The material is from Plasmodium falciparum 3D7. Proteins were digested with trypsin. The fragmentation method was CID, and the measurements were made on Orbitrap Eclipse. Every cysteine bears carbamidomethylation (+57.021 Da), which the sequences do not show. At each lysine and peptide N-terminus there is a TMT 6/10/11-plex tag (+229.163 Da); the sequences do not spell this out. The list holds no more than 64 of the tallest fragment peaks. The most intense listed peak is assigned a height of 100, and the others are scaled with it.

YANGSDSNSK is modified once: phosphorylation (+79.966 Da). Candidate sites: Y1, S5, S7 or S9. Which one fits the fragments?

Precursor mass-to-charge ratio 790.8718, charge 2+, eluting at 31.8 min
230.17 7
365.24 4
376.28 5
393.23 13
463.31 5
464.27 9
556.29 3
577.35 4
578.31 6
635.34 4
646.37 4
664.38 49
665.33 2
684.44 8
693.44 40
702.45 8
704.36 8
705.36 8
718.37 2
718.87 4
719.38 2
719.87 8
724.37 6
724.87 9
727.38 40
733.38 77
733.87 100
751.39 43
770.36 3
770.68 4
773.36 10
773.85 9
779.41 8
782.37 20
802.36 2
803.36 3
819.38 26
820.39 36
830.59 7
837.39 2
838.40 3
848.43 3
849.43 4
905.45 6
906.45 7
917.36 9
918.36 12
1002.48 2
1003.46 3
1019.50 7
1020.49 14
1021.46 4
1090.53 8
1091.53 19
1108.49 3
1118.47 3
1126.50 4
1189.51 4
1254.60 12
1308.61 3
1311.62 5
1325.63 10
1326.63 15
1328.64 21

Take y4 at 664.38, y5 at 779.41 and b6 at 917.36: this evidence fits S5 and not S7. Modification at S5 explains b1 at 393.23, b2 at 464.27 and b3 at 578.31; modification at Y1 does not. Judged by y4 at 664.38, y5 at 779.41 and b6 at 917.36, the fit is to S5 and not to S9. The site turns out to be S5: YANGS[+79.9663]DSNSK.

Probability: 0.99
Peaks accounted for: [(230.17, "cleaved tag"), (365.24, "a1"), (376.28, "y1"), (393.23, "b1"), (463.31, "y2"), (464.27, "b2"), (577.35, "y3"), (578.31, "b3"), (635.34, "b4"), (646.37, "y4-18"), (664.38, "y4"), (704.36, "b5-98"), (779.41, "y5"), (819.38, "b6-98"), (848.43, "y6-98"), (905.45, "y7-98"), (917.36, "b6"), (1019.50, "y8-98"), (1090.53, "y9-98")]